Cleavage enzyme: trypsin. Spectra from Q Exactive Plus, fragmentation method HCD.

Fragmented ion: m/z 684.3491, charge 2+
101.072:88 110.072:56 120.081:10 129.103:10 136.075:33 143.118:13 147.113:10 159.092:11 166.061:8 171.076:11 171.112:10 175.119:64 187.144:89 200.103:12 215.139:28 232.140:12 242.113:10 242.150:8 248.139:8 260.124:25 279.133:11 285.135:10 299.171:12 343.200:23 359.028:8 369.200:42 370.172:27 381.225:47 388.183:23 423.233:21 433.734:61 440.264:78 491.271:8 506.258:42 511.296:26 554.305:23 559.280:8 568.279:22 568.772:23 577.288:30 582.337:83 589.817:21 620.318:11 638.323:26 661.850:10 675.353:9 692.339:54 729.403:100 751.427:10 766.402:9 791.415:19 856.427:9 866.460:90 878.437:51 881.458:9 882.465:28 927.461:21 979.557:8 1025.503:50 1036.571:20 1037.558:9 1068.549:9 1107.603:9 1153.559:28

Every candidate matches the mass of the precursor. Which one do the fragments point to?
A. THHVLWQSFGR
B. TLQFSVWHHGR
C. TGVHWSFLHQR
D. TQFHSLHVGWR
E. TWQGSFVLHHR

TLQFSVWHHGR, candidate B. The matched b and y ions number 2 for A, 12 for B, 1 for C, 1 for D and 1 for E.

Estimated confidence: 0.99
Annotated peaks:
- 175.12: y1
- 232.14: y2
- 369.20: y3
- 506.26: y4
- 692.34: y5
- 791.42: y6
- 878.44: y7
- 1025.50: y8
- 1153.56: y9
- 215.14: b2
- 343.20: b3
- 577.29: b5
- 568.28: y9-H2O++
- 568.77: y9-NH3++
- 559.28: b5-H2O
- 187.14: a2
- 675.35: p-H2O++
- 101.07: imm(Q)
- 110.07: imm(H)
- 120.08: imm(F)
- 159.09: imm(W)